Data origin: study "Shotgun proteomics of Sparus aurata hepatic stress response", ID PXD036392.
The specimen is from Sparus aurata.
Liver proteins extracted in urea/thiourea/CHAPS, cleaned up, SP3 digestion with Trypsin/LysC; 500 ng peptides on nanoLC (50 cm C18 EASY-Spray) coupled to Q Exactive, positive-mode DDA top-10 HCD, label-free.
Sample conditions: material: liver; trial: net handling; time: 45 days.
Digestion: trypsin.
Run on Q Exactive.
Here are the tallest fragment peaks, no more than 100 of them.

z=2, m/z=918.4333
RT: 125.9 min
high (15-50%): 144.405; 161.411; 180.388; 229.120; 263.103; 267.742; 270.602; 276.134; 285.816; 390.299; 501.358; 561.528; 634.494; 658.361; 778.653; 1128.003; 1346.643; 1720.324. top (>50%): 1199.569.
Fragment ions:
- 263.103: b2
- 1199.569: y10
- 1346.643: y11
Matches:
#1 FDVQFPDNNWISPEK (prob. 60%)
Measured neutral mass: 1834.852 Da